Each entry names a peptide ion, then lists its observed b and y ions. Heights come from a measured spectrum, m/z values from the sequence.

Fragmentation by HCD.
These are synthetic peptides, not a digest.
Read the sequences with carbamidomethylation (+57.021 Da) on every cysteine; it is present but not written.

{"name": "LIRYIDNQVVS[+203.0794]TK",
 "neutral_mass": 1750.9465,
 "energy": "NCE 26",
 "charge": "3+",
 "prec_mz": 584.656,
 "mz_array": [147.113,227.175,248.160,330.216,383.277,387.729,444.751,508.780,538.272,546.340,558.314,637.340,659.424,736.409,763.396,774.451,864.467,888.494,1016.552,1115.621,1214.689],
 "intensity_array": [8,8,16,2,10,3,30,76,20,3,19,100,19,72,10,83,3,23,59,19,22],
 "label": ["y1","b2","y2","b5 2+","b3","b6 2+","b7 2+","b8 2+","y3","b4","b9 2+","y4","b5","y5","y11 2+","b6","y6","b7","b8","b9","b10"]}

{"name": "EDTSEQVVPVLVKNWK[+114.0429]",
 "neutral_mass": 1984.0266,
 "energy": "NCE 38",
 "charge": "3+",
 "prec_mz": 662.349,
 "mz_array": [245.077,261.156,346.124,433.157,447.235,549.327,561.278,562.199,689.373,690.258,788.441,789.326,820.462,888.395,901.525,1000.594,1097.647,1196.715],
 "intensity_array": [34,58,18,15,58,17,38,19,100,47,68,22,8,6,67,19,89,9],
 "label": ["b2","y1","b3","b4","y2","y8 2+","y3","b5","y4","b6","y5","b7","y13 2+","b8","y6","y7","y8","y9"]}

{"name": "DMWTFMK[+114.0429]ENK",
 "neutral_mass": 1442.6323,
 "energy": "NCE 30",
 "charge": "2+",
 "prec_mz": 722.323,
 "mz_array": [147.113,247.075,261.156,390.198,433.154,534.202,599.290,632.336,763.377,910.445,1011.493,1197.572],
 "intensity_array": [8,19,13,10,17,12,18,28,42,72,100,29],
 "label": ["y1","b2","y2","y3","b3","b4","y8 2+","y4","y5","y6","y7","y8"]}

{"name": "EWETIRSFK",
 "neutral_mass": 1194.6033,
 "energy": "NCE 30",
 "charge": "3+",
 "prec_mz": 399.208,
 "mz_array": [147.113,269.161,294.181,325.703,376.227,381.213,440.748,533.788,537.314,650.398,751.446,880.489],
 "intensity_array": [34,9,7,21,100,10,78,4,23,18,16,5],
 "label": ["y1","y4 2+","y2","y5 2+","y6 2+","y3","y7 2+","y8 2+","y4","y5","y6","y7"]}

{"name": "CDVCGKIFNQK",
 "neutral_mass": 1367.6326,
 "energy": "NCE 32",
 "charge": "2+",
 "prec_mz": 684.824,
 "mz_array": [147.113,275.171,276.065,375.133,389.214,497.761,535.164,536.283,547.295,592.185,604.808,649.367,777.462,833.364,834.483,980.433,994.514,1093.582,1208.609,1222.534],
 "intensity_array": [17,10,100,53,23,16,11,31,23,3,9,23,6,13,36,8,47,16,4,3],
 "label": ["y1","y2","b2","b3","y3","y8 2+","b4","y4","y9 2+","b5","y10 2+","y5","y6","b7","y7","b8","y8","y9","y10","b10"]}

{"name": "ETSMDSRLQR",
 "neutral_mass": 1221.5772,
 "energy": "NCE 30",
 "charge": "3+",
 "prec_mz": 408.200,
 "mz_array": [175.119,231.098,286.685,303.178,330.201,387.714,416.262,453.235,496.751,547.275],
 "intensity_array": [14,2,1,3,100,63,6,35,90,12],
 "label": ["y1","b2","y4 2+","y2","y5 2+","y6 2+","y3","y7 2+","y8 2+","y9 2+"]}

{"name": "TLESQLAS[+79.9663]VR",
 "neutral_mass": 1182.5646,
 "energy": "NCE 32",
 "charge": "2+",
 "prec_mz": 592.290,
 "mz_array": [175.119,215.139,274.187,344.182,377.186,431.214,441.186,512.223,559.272,625.307,672.356,840.398,969.440],
 "intensity_array": [16,100,27,20,3,5,13,12,4,20,4,38,33],
 "label": ["y1","b2","y2","b3","y6 2+","b4","y3","y4","b5","y5","b6","y7","y8"]}

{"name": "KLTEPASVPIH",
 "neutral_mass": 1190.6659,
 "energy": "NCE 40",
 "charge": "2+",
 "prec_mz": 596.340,
 "mz_array": [156.077,242.186,269.161,343.234,360.706,366.214,465.282,472.277,552.314,623.351,640.366,720.404,727.398,826.467,950.494],
 "intensity_array": [100,6,9,2,2,55,3,4,2,2,1,8,3,6,1],
 "label": ["y1","b2","y2","b3","y7 2+","y3","y4","b4","y5","y6","b6","y7","b7","b8","y9"]}

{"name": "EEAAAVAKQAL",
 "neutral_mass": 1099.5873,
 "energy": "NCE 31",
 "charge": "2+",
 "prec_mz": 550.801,
 "mz_array": [132.102,203.139,259.092,330.130,331.198,401.167,459.293,472.204,485.254,530.330,571.272,629.398,642.309,700.435,770.404,771.472,842.509,898.463,969.500],
 "intensity_array": [45,32,66,47,23,17,49,22,7,100,9,67,8,73,5,30,41,14,8],
 "label": ["y1","y2","b2","b3","y3","b4","y4","b5","b10 2+","y5","b6","y6","b7","y7","b8","y8","y9","b9","b10"]}

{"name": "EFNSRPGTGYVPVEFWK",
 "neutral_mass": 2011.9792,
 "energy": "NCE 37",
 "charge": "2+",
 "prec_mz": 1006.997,
 "mz_array": [147.113,277.118,333.192,391.161,480.261,555.254,604.788,609.303,634.294,653.315,708.372,788.369,805.424,889.416,933.944,942.476,946.438,1109.501,1208.569,1404.691,1533.733,1680.802],
 "intensity_array": [58,17,98,4,42,13,9,19,43,13,4,4,38,4,8,4,23,51,100,13,64,11],
 "label": ["y1","b2","y2","b3","y3","b10 2+","b11 2+","y4","b5","b12 2+","y5","b7","y6","b8","b16 2+","y16 2+","b9","b10","b11","b13","b14","b15"]}

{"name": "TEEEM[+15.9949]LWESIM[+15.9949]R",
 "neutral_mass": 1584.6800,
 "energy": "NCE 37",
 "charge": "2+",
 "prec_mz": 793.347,
 "mz_array": [175.119,231.098,322.154,360.140,435.238,489.183,522.270,636.218,651.313,749.302,837.392,950.476,1097.512,1226.554],
 "intensity_array": [33,100,17,29,7,16,39,4,46,1,52,22,3,1],
 "label": ["y1","b2","y2","b3","y3","b4","y4","b5","y5","b6","y6","y7","y8","y9"]}

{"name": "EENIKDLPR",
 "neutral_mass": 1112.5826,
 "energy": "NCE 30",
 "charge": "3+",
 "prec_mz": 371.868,
 "mz_array": [136.589,175.119,259.092,272.172,314.692,371.235,385.256,428.256,492.777,500.283,628.378,741.462],
 "intensity_array": [7,42,2,100,15,8,50,8,4,70,30,3],
 "label": ["y2 2+","y1","b2","y2","y5 2+","y6 2+","y3","y7 2+","y8 2+","y4","y5","y6"]}